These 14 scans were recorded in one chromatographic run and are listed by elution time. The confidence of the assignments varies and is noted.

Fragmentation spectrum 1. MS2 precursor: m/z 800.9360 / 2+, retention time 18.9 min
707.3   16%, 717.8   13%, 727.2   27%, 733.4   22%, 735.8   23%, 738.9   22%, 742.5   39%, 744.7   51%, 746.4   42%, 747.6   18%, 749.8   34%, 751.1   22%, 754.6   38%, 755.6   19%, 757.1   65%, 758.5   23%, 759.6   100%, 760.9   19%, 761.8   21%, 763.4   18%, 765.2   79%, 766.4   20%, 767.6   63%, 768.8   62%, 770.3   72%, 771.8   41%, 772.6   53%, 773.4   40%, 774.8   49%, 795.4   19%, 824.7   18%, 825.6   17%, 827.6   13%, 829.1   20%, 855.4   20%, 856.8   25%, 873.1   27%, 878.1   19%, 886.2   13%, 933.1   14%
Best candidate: unknown

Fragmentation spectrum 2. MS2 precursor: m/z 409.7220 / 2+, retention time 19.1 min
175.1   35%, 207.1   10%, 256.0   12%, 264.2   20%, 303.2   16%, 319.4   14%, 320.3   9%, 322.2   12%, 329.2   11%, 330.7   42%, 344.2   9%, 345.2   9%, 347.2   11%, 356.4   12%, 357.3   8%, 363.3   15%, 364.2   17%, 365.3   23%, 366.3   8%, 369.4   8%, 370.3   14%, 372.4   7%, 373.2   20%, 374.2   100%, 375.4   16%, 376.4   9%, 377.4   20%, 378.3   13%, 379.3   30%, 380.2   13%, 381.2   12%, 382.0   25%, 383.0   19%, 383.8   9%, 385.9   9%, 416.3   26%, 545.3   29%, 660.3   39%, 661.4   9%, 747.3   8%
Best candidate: ASDELKR
Confidence: 95%
Mods: none | Calculated mass: 817.4294 Da | Error: +0.1 ppm | Explained intensity: 42% | Bonds covered: 6 of 6 | From protein: 40S ribosomal protein S8 (TCDM_07254, V5BJK3) | Location: 190-196 | Species: Trypanosoma cruzi
Peak labels:
175.1   35% [y1], 207.1   10% [?], 256.0   12% [?], 264.2   20% [?], 303.2   16% [y2], 319.4   14% [?], 320.3   9% [?], 322.2   12% [?], 329.2   11% [?], 330.7   42% [y5++], 344.2   9% [?], 345.2   9% [?], 347.2   11% [?], 356.4   12% [?], 357.3   8% [?], 363.3   15% [?], 364.2   17% [?], 365.3   23% [?], 366.3   8% [?], 369.4   8% [?], 370.3   14% [?], 372.4   7% [?], 373.2   20% [?], 374.2   100% [y6++], 375.4   16% [?], 376.4   9% [?], 377.4   20% [?], 378.3   13% [?], 379.3   30% [?], 380.2   13% [?], 381.2   12% [?], 382.0   25% [?], 383.0   19% [?], 383.8   9% [?], 385.9   9% [?], 416.3   26% [y3], 545.3   29% [y4], 660.3   39% [y5], 661.4   9% [y5 13C], 747.3   8% [y6]

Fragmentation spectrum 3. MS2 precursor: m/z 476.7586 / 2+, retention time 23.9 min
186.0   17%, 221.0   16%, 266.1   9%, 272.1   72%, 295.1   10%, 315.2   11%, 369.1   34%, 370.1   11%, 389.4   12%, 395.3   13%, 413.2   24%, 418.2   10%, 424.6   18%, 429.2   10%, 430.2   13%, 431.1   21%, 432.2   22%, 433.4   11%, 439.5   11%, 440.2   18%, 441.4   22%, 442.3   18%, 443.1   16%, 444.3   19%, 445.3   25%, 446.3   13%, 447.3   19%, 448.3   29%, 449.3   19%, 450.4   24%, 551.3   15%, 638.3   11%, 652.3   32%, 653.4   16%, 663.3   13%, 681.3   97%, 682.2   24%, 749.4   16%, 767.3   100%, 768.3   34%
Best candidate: GKDTYQLK
Confidence: 80%
Peak labels:
186.0   17% [b2], 221.0   16% [?], 266.1   9% [?], 272.1   72% [?], 295.1   10% [?], 315.2   11% [?], 369.1   34% [?], 370.1   11% [?], 389.4   12% [?], 395.3   13% [?], 413.2   24% [?], 418.2   10% [?], 424.6   18% [?], 429.2   10% [?], 430.2   13% [?], 431.1   21% [?], 432.2   22% [?], 433.4   11% [?], 439.5   11% [?], 440.2   18% [?], 441.4   22% [?], 442.3   18% [?], 443.1   16% [?], 444.3   19% [?], 445.3   25% [?], 446.3   13% [?], 447.3   19% [?], 448.3   29% [y7++], 449.3   19% [?], 450.4   24% [?], 551.3   15% [y4], 638.3   11% [?], 652.3   32% [y5], 653.4   16% [y5 13C], 663.3   13% [?], 681.3   97% [?], 682.2   24% [?], 749.4   16% [y6-H2O], 767.3   100% [y6], 768.3   34% [y6 13C]

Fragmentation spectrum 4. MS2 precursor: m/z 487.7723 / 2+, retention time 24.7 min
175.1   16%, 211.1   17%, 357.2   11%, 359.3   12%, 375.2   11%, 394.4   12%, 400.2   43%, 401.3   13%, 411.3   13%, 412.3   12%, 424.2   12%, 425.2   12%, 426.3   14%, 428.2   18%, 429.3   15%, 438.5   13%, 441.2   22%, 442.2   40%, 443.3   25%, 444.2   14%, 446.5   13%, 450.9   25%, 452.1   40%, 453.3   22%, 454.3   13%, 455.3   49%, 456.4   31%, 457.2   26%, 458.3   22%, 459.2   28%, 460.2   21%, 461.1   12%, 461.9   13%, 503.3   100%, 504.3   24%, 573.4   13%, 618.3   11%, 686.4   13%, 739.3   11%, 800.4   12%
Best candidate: SLRSEINR
Confidence: 35%
Competing matches: RESVQSIR, probability 15%
The evidence is split between these peptides.
Peak labels, assuming the first:
175.1   16% [y1], 211.1   17% [?], 357.2   11% [b3], 359.3   12% [?], 375.2   11% [?], 394.4   12% [?], 400.2   43% [?], 401.3   13% [?], 411.3   13% [?], 412.3   12% [?], 424.2   12% [?], 425.2   12% [?], 426.3   14% [b4-H2O], 428.2   18% [?], 429.3   15% [?], 438.5   13% [?], 441.2   22% [?], 442.2   40% [?], 443.3   25% [?], 444.2   14% [?], 446.5   13% [?], 450.9   25% [?], 452.1   40% [?], 453.3   22% [?], 454.3   13% [?], 455.3   49% [?], 456.4   31% [?], 457.2   26% [?], 458.3   22% [?], 459.2   28% [?], 460.2   21% [?], 461.1   12% [?], 461.9   13% [?], 503.3   100% [?], 504.3   24% [?], 573.4   13% [b5], 618.3   11% [y5], 686.4   13% [b6], 739.3   11% [?], 800.4   12% [b7]

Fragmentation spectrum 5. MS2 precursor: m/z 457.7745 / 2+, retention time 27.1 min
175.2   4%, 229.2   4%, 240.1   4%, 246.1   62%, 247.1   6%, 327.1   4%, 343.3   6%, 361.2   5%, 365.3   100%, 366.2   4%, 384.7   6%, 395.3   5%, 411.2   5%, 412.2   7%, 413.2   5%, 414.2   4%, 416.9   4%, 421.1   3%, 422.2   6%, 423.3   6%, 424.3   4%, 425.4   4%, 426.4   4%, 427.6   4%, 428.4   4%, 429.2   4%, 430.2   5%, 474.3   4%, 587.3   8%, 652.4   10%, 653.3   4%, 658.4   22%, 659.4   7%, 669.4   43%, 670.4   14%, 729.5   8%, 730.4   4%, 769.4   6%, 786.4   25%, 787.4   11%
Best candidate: KQALLDAR
Confidence: 99%
Mods: none | Calculated mass: 913.5345 Da | Error: -0.1 ppm | Explained intensity: 54% | Bonds covered: 7 of 7 | From protein: 60S ribosomal subunit protein L31 (TCDM_14322, V5C333) | Location: 16-23 | Species: Trypanosoma cruzi
Peak labels:
175.2   4% [y1], 229.2   4% [?], 240.1   4% [b2-NH3], 246.1   62% [y2], 247.1   6% [?], 327.1   4% [?], 343.3   6% [y3-H2O], 361.2   5% [y3], 365.3   100% [?], 366.2   4% [?], 384.7   6% [?], 395.3   5% [?], 411.2   5% [?], 412.2   7% [?], 413.2   5% [?], 414.2   4% [?], 416.9   4% [?], 421.1   3% [?], 422.2   6% [?], 423.3   6% [b4-H2O], 424.3   4% [?], 425.4   4% [?], 426.4   4% [?], 427.6   4% [?], 428.4   4% [?], 429.2   4% [?], 430.2   5% [?], 474.3   4% [y4], 587.3   8% [y5], 652.4   10% [b6-NH3], 653.3   4% [b6-NH3 13C], 658.4   22% [y6], 659.4   7% [y6 13C], 669.4   43% [b6], 670.4   14% [b6 13C], 729.5   8% [?], 730.4   4% [?], 769.4   6% [y7-NH3], 786.4   25% [y7], 787.4   11% [y7 13C]

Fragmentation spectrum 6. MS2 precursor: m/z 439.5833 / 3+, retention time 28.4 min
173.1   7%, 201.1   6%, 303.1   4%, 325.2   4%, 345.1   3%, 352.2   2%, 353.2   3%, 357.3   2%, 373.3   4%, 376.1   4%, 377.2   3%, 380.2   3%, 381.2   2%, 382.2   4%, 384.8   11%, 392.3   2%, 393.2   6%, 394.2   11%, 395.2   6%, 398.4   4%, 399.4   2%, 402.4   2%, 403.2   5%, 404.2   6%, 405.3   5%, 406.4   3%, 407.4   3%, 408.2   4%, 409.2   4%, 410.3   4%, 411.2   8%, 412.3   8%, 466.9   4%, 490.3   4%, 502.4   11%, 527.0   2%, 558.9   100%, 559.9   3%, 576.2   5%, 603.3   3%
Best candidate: unidentified

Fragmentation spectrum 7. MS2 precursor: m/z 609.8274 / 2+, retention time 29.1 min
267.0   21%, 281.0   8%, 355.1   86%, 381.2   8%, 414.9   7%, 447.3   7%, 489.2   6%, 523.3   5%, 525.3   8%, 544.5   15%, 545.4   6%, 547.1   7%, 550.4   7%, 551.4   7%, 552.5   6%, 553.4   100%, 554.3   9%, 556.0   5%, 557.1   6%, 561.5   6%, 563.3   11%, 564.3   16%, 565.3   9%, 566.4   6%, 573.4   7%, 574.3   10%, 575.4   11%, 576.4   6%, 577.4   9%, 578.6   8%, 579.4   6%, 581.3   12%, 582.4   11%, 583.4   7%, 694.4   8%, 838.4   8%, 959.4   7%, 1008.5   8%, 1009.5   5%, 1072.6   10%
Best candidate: IPASRPSESFK
Confidence: 85%
Mods: none | Calculated mass: 1217.6404 Da | Error: -0.2 ppm | Explained intensity: 51% | Bonds covered: 6 of 10 | From protein: Flagellar attachment zone protein 1 conserved domain-containing protein (TCDM_05004, V5AZQ0) | Location: 248-258 | Species: Trypanosoma cruzi
Peak labels:
267.0   21% [?], 281.0   8% [?], 355.1   86% [b7++], 381.2   8% [y3], 414.9   7% [?], 447.3   7% [?], 489.2   6% [?], 523.3   5% [?], 525.3   8% [b5], 544.5   15% [y10-H2O++], 545.4   6% [?], 547.1   7% [?], 550.4   7% [?], 551.4   7% [?], 552.5   6% [?], 553.4   100% [y10++], 554.3   9% [?], 556.0   5% [?], 557.1   6% [?], 561.5   6% [?], 563.3   11% [?], 564.3   16% [?], 565.3   9% [?], 566.4   6% [?], 573.4   7% [?], 574.3   10% [?], 575.4   11% [?], 576.4   6% [?], 577.4   9% [?], 578.6   8% [?], 579.4   6% [?], 581.3   12% [?], 582.4   11% [?], 583.4   7% [?], 694.4   8% [y6], 838.4   8% [b8], 959.4   7% [?], 1008.5   8% [y9], 1009.5   5% [y9 13C], 1072.6   10% [b10]

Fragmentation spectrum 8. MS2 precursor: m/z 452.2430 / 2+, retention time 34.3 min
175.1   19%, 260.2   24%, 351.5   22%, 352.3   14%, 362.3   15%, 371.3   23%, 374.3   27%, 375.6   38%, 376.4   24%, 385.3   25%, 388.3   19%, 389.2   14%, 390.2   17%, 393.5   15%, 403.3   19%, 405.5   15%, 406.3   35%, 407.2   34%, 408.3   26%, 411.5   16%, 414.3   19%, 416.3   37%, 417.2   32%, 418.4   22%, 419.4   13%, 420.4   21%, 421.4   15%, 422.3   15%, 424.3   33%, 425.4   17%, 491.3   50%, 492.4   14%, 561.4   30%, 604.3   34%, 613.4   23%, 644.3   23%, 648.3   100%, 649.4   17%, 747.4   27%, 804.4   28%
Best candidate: VGVSADDIK
Confidence: 95%
Mods: none | Calculated mass: 902.4709 Da | Error: +0.6 ppm | Explained intensity: 29% | Bonds covered: 6 of 8 | From protein: Retrotransposon hot spot (RHS) protein (TCDM_12384, V5ACF5) | Location: 228-236 | Species: Trypanosoma cruzi
Peak labels:
175.1   19% [?], 260.2   24% [y2], 351.5   22% [?], 352.3   14% [?], 362.3   15% [?], 371.3   23% [?], 374.3   27% [y7++], 375.6   38% [?], 376.4   24% [?], 385.3   25% [?], 388.3   19% [?], 389.2   14% [?], 390.2   17% [?], 393.5   15% [?], 403.3   19% [?], 405.5   15% [?], 406.3   35% [?], 407.2   34% [?], 408.3   26% [?], 411.5   16% [?], 414.3   19% [b5], 416.3   37% [?], 417.2   32% [?], 418.4   22% [?], 419.4   13% [?], 420.4   21% [?], 421.4   15% [?], 422.3   15% [?], 424.3   33% [?], 425.4   17% [?], 491.3   50% [?], 492.4   14% [?], 561.4   30% [y5], 604.3   34% [?], 613.4   23% [?], 644.3   23% [b7], 648.3   100% [y6], 649.4   17% [y6 13C], 747.4   27% [y7], 804.4   28% [y8]

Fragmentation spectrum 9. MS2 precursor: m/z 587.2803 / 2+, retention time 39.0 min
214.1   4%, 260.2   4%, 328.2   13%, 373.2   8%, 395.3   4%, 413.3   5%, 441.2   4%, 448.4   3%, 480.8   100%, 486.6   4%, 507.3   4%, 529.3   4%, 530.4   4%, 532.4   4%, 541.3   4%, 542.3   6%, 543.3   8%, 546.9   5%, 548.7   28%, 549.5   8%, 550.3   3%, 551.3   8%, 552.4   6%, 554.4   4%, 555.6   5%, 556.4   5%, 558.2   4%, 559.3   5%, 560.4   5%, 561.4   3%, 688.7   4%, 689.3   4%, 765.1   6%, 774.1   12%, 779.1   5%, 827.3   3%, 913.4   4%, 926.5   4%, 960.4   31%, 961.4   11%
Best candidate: not identified

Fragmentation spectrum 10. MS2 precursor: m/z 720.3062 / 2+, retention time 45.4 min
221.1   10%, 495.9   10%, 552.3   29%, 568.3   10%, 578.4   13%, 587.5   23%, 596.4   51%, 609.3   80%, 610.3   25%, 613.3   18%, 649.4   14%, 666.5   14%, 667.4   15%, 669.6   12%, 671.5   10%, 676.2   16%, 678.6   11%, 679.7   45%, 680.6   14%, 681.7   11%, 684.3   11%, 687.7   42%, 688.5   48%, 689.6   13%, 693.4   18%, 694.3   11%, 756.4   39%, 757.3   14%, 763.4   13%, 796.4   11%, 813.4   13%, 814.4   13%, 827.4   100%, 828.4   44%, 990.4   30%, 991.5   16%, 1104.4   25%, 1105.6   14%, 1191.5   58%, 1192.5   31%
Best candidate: no peptide assigned

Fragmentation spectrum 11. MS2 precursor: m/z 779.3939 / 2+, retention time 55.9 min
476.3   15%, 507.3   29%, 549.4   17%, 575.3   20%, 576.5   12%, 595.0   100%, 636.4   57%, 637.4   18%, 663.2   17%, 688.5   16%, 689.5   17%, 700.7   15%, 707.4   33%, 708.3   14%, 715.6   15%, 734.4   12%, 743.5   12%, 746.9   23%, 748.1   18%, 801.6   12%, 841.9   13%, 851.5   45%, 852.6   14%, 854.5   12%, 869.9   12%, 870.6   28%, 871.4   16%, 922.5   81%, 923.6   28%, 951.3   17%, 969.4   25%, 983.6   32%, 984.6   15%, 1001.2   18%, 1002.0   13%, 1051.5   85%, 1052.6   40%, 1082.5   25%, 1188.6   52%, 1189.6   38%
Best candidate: none found

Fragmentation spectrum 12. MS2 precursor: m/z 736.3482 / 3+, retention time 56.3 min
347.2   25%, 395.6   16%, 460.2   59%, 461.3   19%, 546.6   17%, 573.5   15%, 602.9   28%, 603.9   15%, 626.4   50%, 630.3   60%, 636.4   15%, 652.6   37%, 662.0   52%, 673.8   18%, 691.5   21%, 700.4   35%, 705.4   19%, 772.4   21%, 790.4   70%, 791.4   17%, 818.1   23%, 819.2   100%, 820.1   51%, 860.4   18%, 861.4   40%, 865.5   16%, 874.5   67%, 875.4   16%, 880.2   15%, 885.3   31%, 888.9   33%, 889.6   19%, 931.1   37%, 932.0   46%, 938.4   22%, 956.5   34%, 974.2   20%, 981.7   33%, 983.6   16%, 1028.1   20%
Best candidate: unassigned

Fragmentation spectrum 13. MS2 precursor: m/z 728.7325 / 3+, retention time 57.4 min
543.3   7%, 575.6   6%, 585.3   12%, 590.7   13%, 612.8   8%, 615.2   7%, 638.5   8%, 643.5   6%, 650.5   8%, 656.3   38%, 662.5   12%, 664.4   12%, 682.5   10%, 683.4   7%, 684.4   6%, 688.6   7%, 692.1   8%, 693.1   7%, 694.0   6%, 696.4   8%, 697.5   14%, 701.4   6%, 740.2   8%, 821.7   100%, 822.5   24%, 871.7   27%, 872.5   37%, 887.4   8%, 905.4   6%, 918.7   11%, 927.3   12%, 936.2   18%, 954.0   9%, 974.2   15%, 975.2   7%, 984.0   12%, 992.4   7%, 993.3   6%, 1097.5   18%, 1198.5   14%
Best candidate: SILQTPVVAPAISSHYFPTR
Confidence: 70%
Peak labels:
543.3   7% [b5], 575.6   6% [?], 585.3   12% [?], 590.7   13% [?], 612.8   8% [?], 615.2   7% [?], 638.5   8% [y11++], 643.5   6% [?], 650.5   8% [?], 656.3   38% [y18-H2O+++], 662.5   12% [?], 664.4   12% [?], 682.5   10% [?], 683.4   7% [?], 684.4   6% [?], 688.6   7% [?], 692.1   8% [?], 693.1   7% [?], 694.0   6% [?], 696.4   8% [?], 697.5   14% [?], 701.4   6% [?], 740.2   8% [?], 821.7   100% [y15++], 822.5   24% [?], 871.7   27% [?], 872.5   37% [?], 887.4   8% [?], 905.4   6% [?], 918.7   11% [?], 927.3   12% [?], 936.2   18% [y17++], 954.0   9% [?], 974.2   15% [?], 975.2   7% [?], 984.0   12% [?], 992.4   7% [y18++], 993.3   6% [?], 1097.5   18% [?], 1198.5   14% [?]

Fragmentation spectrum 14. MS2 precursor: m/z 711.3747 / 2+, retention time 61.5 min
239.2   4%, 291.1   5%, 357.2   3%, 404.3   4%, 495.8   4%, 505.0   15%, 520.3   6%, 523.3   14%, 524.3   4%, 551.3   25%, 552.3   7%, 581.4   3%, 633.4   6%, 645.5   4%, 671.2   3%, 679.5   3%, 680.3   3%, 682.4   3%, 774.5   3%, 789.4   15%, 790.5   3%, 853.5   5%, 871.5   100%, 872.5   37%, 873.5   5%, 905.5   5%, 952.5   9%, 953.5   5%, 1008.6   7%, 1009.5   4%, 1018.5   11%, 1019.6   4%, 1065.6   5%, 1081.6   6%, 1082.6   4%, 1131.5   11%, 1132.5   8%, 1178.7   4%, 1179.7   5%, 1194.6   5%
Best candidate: unidentified

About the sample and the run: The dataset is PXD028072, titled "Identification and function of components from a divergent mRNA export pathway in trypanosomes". organism=Trypanosoma cruzi Dm28c. The study looks for protein interactors of the mRNA export factors TcSub2 and TceIF4AIII in Trypanosoma cruzi, to find new parts of the trypanosome mRNA maturation and export machinery. Each bait purification is paired with a wild-type control purification. Proteins were cut into peptides with trypsin. MS used: LTQ Orbitrap XL ETD. Fragment masses are of low resolution, good to about 0.5 m/z.